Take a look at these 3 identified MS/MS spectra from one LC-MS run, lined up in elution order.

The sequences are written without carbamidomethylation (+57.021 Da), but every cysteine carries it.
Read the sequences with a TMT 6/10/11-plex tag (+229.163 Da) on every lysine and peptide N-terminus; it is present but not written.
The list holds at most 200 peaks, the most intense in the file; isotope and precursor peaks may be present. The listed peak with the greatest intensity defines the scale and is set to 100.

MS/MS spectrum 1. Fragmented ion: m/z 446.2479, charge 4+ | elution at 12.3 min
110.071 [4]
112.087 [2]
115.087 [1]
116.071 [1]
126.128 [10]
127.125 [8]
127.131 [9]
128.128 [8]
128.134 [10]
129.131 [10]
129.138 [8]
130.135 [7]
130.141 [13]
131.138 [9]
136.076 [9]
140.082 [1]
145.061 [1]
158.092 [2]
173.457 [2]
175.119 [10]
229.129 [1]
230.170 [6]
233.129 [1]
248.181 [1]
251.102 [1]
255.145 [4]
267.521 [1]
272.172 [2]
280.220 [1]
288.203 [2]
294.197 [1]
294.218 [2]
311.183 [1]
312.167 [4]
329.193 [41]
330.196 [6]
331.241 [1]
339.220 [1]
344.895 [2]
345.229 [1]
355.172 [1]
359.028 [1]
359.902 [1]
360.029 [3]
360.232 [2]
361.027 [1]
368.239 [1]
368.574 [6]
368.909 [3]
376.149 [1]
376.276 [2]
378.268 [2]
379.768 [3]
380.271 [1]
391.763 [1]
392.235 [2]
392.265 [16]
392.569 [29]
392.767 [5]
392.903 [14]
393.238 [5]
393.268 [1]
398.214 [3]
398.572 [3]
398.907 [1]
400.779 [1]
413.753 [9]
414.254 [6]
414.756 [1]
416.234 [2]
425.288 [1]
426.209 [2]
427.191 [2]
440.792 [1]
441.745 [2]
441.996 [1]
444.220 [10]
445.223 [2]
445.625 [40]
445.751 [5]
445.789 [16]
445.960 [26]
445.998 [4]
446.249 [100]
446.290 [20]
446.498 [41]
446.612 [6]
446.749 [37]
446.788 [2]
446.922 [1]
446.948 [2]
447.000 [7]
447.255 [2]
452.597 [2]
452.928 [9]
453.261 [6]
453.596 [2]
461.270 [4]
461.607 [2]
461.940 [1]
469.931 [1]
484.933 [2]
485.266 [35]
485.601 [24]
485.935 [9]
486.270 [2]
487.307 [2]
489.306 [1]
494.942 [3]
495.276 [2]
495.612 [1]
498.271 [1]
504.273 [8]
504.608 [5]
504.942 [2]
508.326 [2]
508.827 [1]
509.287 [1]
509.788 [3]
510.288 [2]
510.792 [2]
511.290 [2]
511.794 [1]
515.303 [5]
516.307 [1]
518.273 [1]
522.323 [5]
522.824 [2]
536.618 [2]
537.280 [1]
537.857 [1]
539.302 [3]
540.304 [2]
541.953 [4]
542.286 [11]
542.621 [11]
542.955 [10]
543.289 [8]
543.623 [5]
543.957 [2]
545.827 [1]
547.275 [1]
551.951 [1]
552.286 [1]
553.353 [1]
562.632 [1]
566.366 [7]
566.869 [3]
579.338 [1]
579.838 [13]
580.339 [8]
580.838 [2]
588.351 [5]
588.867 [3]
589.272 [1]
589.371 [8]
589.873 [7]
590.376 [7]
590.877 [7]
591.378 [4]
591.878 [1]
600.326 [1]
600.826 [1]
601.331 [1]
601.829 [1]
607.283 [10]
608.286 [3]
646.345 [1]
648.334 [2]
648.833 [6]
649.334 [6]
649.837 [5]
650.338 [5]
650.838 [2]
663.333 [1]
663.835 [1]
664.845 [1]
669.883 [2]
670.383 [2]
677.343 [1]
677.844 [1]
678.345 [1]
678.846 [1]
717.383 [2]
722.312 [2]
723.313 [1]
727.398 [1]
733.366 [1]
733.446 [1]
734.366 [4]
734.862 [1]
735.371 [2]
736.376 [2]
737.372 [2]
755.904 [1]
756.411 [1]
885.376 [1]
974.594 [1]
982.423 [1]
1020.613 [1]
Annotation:
| m/z | ion |
|---|---|
| 175.119 | y1 +R |
| 272.172 | y2 +P |
| 329.193 | y3 +G |
| 444.220 | y4 +N(+0.98) |
| 607.283 | y5 +Y |
| 722.312 | y6 +D |
| 885.376 | y7 +Y |
| 982.423 | y8 +P |
| 294.218 | b1²⁺ +K |
| 400.779 | b3²⁺ +GR |
| 267.521 | b3³⁺ |
| 588.351 | b6²⁺ +PYD |
| 392.569 | b6³⁺ |
| 669.883 | b7²⁺ +Y |
| 727.398 | b8²⁺ +N(+0.98) |
| 485.266 | b8³⁺ |
| 755.904 | b9²⁺ +G |
| 504.273 | b9³⁺ |
| 158.092 | y1-NH3 |
| 255.145 | y2-NH3 |
| 311.183 | y3-H2O |
| 312.167 | y3-NH3 |
| 426.209 | y4-H2O |
| 427.191 | y4-NH3 |
| 589.272 | y10-H2O²⁺ |
| 392.265 | b3-NH3²⁺ |
| 440.792 | b4-NH3²⁺ |
| 522.323 | b5-NH3²⁺ |
| 579.838 | b6-NH3²⁺ |
| 441.745 | precursor-H2O⁴⁺ |
| 441.996 | precursor-NH3⁴⁺ |
| 446.249 | precursor⁴⁺ |
| 376.149 | internal PYD |
| 112.087 | R-NH3 immonium |
| 136.076 | Y immonium |
| 230.170 | tag ion |
| 126.128 | tag reporter |
| 127.125 | tag reporter |
| 127.131 | tag reporter |
| 128.128 | tag reporter |
| 128.134 | tag reporter |
| 129.131 | tag reporter |
| 129.138 | tag reporter |
| 130.135 | tag reporter |
| 130.141 | tag reporter |
| 131.138 | tag reporter |
| 330.196 | y3 M+1 |
| 392.767 | b3-NH3²⁺ M+1 |
| 392.903 | b6³⁺ M+1 |
| 393.238 | b6³⁺ M+2 |
| 393.268 | b3-NH3²⁺ M+2 |
| 445.223 | y4 M+1 |
| 446.498 | precursor⁴⁺ M+1 |
| 446.749 | precursor⁴⁺ M+2 |
| 485.601 | b8³⁺ M+1 |
| 485.935 | b8³⁺ M+2 |
| 486.270 | b8³⁺ M+3 |
| 504.608 | b9³⁺ M+1 |
| 504.942 | b9³⁺ M+2 |
| 522.824 | b5-NH3²⁺ M+1 |
| 580.339 | b6-NH3²⁺ M+1 |
| 580.838 | b6-NH3²⁺ M+2 |
| 608.286 | y5 M+1 |
| 670.383 | b7²⁺ M+1 |
| 723.313 | y6 M+1 |
| 756.411 | b9²⁺ M+1 |
Proposed sequence: KGRPYDYN(+0.98)GPR [99%]
Elemental formula: C74[13C]8H126N20[15N]2O22

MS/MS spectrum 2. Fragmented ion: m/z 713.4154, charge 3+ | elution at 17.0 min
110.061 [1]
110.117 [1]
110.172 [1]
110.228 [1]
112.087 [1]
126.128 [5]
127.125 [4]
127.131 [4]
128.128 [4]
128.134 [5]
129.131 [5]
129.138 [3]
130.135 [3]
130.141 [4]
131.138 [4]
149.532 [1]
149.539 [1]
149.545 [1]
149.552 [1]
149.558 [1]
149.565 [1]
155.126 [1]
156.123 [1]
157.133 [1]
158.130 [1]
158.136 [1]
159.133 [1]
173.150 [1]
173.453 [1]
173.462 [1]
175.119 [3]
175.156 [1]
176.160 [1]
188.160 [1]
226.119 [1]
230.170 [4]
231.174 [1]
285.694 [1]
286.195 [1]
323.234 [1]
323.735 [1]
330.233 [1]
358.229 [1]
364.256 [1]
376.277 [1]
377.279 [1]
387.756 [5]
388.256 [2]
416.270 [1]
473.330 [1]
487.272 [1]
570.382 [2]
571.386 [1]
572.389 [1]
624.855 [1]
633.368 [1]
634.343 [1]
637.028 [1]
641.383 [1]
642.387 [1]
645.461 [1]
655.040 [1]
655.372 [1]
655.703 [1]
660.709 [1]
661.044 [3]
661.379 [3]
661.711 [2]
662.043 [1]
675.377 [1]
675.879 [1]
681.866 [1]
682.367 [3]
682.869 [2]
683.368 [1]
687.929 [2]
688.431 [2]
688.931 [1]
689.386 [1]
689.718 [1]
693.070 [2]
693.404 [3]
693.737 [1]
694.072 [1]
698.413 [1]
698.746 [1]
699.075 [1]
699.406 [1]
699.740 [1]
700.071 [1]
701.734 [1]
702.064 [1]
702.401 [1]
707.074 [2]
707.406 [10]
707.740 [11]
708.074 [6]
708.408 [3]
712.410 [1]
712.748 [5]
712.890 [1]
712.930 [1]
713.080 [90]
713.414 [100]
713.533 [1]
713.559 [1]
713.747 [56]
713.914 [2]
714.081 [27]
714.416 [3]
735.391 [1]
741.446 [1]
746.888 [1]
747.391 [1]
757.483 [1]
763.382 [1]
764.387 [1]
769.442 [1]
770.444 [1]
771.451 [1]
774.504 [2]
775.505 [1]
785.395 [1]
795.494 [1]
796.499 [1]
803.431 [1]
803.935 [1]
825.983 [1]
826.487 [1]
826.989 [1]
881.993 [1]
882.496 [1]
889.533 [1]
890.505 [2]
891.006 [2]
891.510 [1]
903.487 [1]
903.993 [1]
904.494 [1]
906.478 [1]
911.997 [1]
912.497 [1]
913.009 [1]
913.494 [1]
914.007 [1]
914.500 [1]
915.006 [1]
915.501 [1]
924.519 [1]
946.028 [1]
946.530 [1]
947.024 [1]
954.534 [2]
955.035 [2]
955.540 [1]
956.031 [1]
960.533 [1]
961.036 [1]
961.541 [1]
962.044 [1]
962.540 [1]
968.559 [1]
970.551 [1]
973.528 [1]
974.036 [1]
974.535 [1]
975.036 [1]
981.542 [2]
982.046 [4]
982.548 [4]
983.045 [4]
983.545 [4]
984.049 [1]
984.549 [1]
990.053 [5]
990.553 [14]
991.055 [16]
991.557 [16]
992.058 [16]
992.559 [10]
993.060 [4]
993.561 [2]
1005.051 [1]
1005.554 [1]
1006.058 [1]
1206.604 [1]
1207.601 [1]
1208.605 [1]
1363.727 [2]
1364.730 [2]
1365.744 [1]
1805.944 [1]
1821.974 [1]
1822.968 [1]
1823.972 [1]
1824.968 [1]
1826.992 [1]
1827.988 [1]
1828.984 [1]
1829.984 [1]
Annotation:
| m/z | ion |
|---|---|
| 175.119 | y1 +R |
| 645.461 | y3 +LK |
| 323.234 | y3²⁺ |
| 774.504 | y4 +E |
| 387.756 | y4²⁺ |
| 889.533 | y5 +D |
| 687.929 | y7²⁺ +KQ |
| 825.983 | y9²⁺ +FE |
| 890.505 | y10²⁺ +E |
| 358.229 | b1 +Q |
| 487.272 | b2 +E |
| 634.343 | b3 +F |
| 763.382 | b4 +E |
| 624.855 | b6²⁺ +KQ |
| 1363.727 | b7 +D |
| 682.367 | b7²⁺ |
| 746.888 | b8²⁺ +E |
| 803.431 | b9²⁺ +L |
| 757.483 | y4-NH3 |
| 881.993 | y10-NH3²⁺ |
| 330.233 | a1 |
| 735.391 | a4 |
| 707.074 | precursor-H2O³⁺ |
| 707.406 | precursor-NH3³⁺ |
| 713.080 | precursor³⁺ |
| 112.087 | R-NH3 immonium |
| 230.170 | tag ion |
| 126.128 | tag reporter |
| 127.125 | tag reporter |
| 127.131 | tag reporter |
| 128.128 | tag reporter |
| 128.134 | tag reporter |
| 129.131 | tag reporter |
| 129.138 | tag reporter |
| 130.135 | tag reporter |
| 130.141 | tag reporter |
| 131.138 | tag reporter |
| 231.174 | tag ion M+1 |
| 323.735 | y3²⁺ M+1 |
| 388.256 | y4²⁺ M+1 |
| 682.869 | b7²⁺ M+1 |
| 683.368 | b7²⁺ M+2 |
| 688.431 | y7²⁺ M+1 |
| 688.931 | y7²⁺ M+2 |
| 707.740 | precursor-NH3³⁺ M+1 |
| 708.074 | precursor-NH3³⁺ M+2 |
| 708.408 | precursor-NH3³⁺ M+3 |
| 713.414 | precursor³⁺ M+1 |
| 713.747 | precursor³⁺ M+2 |
| 714.081 | precursor³⁺ M+3 |
| 747.391 | b8²⁺ M+1 |
| 764.387 | b4 M+1 |
| 775.505 | y4 M+1 |
| 803.935 | b9²⁺ M+1 |
| 826.487 | y9²⁺ M+1 |
| 826.989 | y9²⁺ M+2 |
| 882.496 | y10-NH3²⁺ M+1 |
| 891.006 | y10²⁺ M+1 |
| 891.510 | y10²⁺ M+2 |
| 1364.730 | b7 M+1 |
| 1365.744 | b7 M+2 |
Proposed sequence: QEFEKQDELKR with an M+1 precursor [99%]
Elemental formula: C86[13C]12H160N21[15N]3O28

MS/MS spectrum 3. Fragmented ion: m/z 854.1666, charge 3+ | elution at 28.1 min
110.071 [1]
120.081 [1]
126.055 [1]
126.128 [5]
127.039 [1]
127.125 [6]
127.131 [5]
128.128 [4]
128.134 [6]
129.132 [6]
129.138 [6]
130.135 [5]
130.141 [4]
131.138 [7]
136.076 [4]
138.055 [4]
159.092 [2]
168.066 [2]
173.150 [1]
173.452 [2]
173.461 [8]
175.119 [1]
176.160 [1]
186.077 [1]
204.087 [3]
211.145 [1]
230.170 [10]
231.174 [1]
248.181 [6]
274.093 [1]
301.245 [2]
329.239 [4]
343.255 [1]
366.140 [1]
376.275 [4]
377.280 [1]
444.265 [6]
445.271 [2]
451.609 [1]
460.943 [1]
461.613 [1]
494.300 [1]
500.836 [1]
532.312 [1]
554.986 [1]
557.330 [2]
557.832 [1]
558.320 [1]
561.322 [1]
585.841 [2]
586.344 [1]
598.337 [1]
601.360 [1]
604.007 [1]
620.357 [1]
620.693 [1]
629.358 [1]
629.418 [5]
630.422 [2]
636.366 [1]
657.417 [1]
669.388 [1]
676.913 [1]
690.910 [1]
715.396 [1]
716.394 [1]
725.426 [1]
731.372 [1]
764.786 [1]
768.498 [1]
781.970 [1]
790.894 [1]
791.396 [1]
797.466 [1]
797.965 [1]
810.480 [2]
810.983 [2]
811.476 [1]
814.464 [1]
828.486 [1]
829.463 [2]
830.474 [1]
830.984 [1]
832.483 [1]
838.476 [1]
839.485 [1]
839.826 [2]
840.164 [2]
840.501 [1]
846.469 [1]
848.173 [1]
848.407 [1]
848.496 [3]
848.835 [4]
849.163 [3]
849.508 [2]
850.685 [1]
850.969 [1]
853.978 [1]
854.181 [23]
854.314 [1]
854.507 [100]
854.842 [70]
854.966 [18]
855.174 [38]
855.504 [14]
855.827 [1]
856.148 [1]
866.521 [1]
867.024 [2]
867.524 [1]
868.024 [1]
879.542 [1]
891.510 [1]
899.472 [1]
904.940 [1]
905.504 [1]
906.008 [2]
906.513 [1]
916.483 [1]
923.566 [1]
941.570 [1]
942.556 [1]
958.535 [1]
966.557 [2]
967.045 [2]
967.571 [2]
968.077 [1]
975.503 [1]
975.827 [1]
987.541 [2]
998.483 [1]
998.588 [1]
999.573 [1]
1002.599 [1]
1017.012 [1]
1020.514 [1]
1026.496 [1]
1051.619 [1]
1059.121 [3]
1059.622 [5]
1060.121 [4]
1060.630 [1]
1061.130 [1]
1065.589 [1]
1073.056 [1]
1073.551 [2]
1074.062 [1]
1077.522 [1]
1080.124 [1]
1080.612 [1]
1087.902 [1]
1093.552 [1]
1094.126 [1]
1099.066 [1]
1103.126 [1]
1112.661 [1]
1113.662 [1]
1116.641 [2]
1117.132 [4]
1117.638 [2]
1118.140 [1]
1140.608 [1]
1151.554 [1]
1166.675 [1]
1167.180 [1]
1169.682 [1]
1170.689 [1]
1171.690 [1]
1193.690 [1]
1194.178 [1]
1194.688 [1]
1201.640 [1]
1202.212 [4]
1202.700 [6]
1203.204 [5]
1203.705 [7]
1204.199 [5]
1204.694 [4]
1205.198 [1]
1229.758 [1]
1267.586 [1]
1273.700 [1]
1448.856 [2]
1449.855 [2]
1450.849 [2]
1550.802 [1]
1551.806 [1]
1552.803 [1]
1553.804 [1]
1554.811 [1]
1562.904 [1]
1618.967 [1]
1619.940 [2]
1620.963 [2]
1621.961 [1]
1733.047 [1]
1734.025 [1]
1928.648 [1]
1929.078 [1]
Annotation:
| m/z | ion |
|---|---|
| 376.275 | y1 +K |
| 629.418 | y4 +PGV |
| 1448.856 | y11 |
| 1618.967 | y13 +GL |
| 866.521 | y14²⁺ +I |
| 1059.121 | y18²⁺ |
| 1116.641 | y19²⁺ +N(+0.98) |
| 329.239 | b1 +V |
| 444.265 | b2 +N(+0.98) |
| 558.320 | b3 +N |
| 629.358 | b4 +A |
| 716.394 | b5 +S |
| 829.463 | b6 +L |
| 942.556 | b7 +I |
| 999.573 | b8 +G |
| 1112.661 | b9 +L |
| 1169.682 | b10 +G |
| 966.557 | b16²⁺ |
| 768.498 | y5-NH3 |
| 301.245 | a1 |
| 848.173 | precursor-H2O³⁺ |
| 848.496 | precursor-NH3³⁺ |
| 136.076 | Y immonium |
| 230.170 | tag ion |
| 126.128 | tag reporter |
| 127.125 | tag reporter |
| 127.131 | tag reporter |
| 128.128 | tag reporter |
| 128.134 | tag reporter |
| 129.132 | tag reporter |
| 129.138 | tag reporter |
| 130.135 | tag reporter |
| 130.141 | tag reporter |
| 131.138 | tag reporter |
| 231.174 | tag ion M+1 |
| 377.280 | y1 M+1 |
| 445.271 | b2 M+1 |
| 630.422 | y4 M+1 |
| 830.474 | b6 M+1 |
| 848.835 | precursor-NH3³⁺ M+1 |
| 849.163 | precursor-NH3³⁺ M+2 |
| 1059.622 | y18²⁺ M+1 |
| 1060.121 | y18²⁺ M+2 |
| 1060.630 | y18²⁺ M+3 |
| 1113.662 | b9 M+1 |
| 1170.689 | b10 M+1 |
| 1171.690 | b10 M+2 |
| 1449.855 | y11 M+1 |
| 1450.849 | y11 M+2 |
Proposed sequence: VN(+0.98)NASLIGLGYTQTLRPGVK [95%]
Elemental formula: C109[13C]8H196N28[15N]2O33

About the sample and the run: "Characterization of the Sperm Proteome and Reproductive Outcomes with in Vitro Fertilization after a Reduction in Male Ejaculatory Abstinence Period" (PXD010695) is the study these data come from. The sample was taken from Homo sapiens. Experimental condition: material: sperm from semen; clinical group: normal. The protein sample was treated with trypsin for digestion. Instrument used: Orbitrap Fusion. Fragmentation used: HCD.